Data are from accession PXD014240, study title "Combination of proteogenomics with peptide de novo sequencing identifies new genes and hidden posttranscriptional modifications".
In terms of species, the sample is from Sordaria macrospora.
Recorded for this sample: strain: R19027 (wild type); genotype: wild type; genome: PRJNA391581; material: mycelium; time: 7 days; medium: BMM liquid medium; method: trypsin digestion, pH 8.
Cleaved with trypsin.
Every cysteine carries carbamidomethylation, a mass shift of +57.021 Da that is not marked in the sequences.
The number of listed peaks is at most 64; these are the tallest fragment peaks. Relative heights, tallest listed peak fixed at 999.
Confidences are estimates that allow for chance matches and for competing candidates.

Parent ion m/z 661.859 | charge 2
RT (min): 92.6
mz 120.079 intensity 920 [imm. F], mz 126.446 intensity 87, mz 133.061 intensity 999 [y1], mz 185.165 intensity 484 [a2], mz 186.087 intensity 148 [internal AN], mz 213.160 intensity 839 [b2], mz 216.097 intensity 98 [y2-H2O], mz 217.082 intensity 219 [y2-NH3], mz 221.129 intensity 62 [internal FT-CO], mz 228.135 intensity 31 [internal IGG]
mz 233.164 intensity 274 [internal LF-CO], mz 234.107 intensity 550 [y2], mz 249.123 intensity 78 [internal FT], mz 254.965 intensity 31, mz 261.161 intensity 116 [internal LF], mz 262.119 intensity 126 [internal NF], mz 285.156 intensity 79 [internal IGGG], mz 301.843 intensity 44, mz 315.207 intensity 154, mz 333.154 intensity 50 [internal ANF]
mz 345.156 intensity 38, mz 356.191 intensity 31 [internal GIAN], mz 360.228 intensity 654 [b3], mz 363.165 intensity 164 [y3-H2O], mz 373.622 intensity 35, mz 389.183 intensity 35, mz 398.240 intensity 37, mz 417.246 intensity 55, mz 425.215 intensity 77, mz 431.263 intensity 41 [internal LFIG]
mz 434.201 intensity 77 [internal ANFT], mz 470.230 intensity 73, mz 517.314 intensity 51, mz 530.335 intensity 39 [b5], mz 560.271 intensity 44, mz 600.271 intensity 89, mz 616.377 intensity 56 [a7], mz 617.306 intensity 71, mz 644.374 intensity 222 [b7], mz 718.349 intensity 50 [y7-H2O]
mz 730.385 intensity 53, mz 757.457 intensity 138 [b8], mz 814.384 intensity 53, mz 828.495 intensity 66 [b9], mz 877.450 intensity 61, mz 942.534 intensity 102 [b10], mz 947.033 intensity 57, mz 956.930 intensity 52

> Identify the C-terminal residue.
The residue is asparagine (N).

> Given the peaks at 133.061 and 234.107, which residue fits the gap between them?
The difference is 101.046, which corresponds to threonine (T), residue mass 101.048.

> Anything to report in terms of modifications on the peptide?
No, nothing to report.

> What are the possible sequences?
VLFIGGGIANFTN
Conf.: very high
Could also be: none